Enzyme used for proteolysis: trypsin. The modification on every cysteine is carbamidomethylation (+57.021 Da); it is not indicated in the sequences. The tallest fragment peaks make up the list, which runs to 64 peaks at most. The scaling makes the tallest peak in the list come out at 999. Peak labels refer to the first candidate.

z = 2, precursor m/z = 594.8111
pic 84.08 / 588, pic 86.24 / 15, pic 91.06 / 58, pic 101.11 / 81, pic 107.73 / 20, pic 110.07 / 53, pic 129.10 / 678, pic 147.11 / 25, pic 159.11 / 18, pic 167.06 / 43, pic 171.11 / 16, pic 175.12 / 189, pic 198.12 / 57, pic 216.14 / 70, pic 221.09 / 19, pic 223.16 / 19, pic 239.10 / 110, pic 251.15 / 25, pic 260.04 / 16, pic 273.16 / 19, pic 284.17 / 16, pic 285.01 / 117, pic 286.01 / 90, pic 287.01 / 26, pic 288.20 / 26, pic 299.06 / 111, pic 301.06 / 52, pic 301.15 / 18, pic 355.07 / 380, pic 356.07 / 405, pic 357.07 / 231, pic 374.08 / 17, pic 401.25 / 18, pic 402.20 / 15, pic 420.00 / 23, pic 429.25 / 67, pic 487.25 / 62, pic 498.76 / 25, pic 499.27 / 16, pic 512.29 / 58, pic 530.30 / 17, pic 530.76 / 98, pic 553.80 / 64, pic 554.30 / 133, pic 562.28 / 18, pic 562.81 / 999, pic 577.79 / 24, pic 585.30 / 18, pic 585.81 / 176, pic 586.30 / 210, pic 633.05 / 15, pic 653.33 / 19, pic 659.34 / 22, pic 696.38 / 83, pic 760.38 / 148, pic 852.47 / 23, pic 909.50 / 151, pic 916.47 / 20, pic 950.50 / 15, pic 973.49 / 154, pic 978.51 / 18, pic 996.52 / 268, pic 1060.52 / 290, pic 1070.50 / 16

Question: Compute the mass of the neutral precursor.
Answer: In daltons, 1187.608, from (m/z − 1.00728) × 2.

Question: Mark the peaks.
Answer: 175.12 y(1) +R, 288.20 y(2) +L, 512.29 y(4) +SH, 659.34 y(5) +M(+15.99), 760.38 y(6) +T, 916.47 y(8) +GV, 973.49 y(9) +G, 487.25 y(9)++, 1060.52 y(10) +S, 530.76 y(10)++, 216.14 b(2) +KS, 273.16 b(3) +G, 429.25 b(5) +GV, 696.38 y(6)-CH4SO, 852.47 y(8)-CH4SO, 909.50 y(9)-CH4SO, 996.52 y(10)-CH4SO, 498.76 y(10)-CH4SO++, 198.12 b(2)-H2O, 101.11 a(1), 401.25 a(5), 562.81 p-CH4SO++, 585.81 p-H2O++, 586.30 p-NH3++, 301.15 internal SGGV, 84.08 immonium K-NH3, 110.07 immonium H

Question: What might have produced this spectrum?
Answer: KSGGVTM(+15.99)SHLR
Estimated probability: 99%
Runners-up: none close